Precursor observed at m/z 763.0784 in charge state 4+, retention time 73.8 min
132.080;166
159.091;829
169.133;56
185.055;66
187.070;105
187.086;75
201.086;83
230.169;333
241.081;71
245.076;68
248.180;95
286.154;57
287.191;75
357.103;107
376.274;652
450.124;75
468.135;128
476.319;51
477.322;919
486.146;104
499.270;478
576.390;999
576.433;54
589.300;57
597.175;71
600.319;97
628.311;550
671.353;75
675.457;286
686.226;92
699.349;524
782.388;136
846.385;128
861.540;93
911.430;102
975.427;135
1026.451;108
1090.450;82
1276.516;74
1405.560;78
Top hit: [+229.1629]-GPDEAM[+15.9949]EDGEEGS[+79.9663]DDEAEWVVTK[+229.1629] - 99%
Monoisotopic mass: 3048.2837 Da; Error: +0.3 ppm; Bonds covered: 14 of 22; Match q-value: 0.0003; Observed mass: 3048.284 Da; Order not shown by the fragments: P2-D3, G9-E10, G12-E18
Identified fragments: 159.091 imm(W); 187.070 internal GE; 201.086 internal EA; 230.169 whole tag; 245.076 internal DE; 286.154 internal WV; 287.191 b1; 376.274 y1; 477.322 y2; 499.270 b3; 576.390 y3; 600.319 a4; 628.311 b4; 671.353 a5; 675.457 y4; 699.349 b5; 782.388 b6-CH4SO; 846.385 b6; 861.540 y5; 911.430 b7-CH4SO; 975.427 b7; 1026.451 b8-CH4SO; 1090.450 b8; 1276.516 b10; 1405.560 b11

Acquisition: Origin (species): Homo sapiens. The sample: strain: KKU-100; material: biliary tract cancer cells; extract: IMAC phosphopeptide enrichment. Protease: trypsin. Run on Q Exactive.